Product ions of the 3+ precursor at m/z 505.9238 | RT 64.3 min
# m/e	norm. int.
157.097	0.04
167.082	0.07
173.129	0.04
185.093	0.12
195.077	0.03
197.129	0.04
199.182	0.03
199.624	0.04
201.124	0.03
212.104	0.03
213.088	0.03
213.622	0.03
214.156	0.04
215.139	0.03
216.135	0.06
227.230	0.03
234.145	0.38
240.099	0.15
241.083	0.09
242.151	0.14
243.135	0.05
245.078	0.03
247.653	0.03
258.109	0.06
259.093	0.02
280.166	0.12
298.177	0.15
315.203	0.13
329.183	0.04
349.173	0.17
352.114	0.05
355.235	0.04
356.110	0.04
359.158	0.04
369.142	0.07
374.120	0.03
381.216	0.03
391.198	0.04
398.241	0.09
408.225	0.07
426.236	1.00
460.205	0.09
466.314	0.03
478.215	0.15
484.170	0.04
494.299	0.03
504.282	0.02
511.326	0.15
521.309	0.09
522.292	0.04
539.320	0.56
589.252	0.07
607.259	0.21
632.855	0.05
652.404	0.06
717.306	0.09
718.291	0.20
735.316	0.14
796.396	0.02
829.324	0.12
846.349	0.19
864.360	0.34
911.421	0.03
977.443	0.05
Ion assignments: a2 157.10; b2-H2O 167.08; SL-CO internal 173.13; b2 185.09; SL internal 201.12; LQ-CO internal 214.16; IE-CO internal 215.14; y2-H2O 216.14; y2 234.15; EQ-H2O internal 240.10; EE-H2O internal 241.08; LQ internal 242.15; IE internal 243.14; ED internal 245.08; EQ internal 258.11; EE internal 259.09; b3-H2O 280.17; b3 298.18; SLQ internal 329.18; y3 349.17; LQI internal 355.24; EED-H2O internal 356.11; y6-H2O²⁺ 359.16; EED internal 374.12; a4 398.24; b4-H2O 408.23; b4 426.24; y4-H2O 460.21; y4 478.22; a5 511.33; b5-H2O 521.31; b5-NH3 522.29; b5 539.32; y5-H2O 589.25; y5 607.26; b6 652.40; y6-H2O 717.31; y6-NH3 718.29; y6 735.32; y7-H2O 846.35; y7 864.36; y8 977.44
Possible sequences: {"PSLQIIEQEEDSK": "99%"}
Modifications: none
Chemical formula: C64H106N16O26
Error: +2.1 ppm
Cleavages seen: 10 of 12
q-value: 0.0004
Taxon: Danio rerio
Observed mass: 1514.750 Da

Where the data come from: Taxonomy: Danio rerio. Proteins were cut into peptides with trypsin. Ions fragmented via HCD.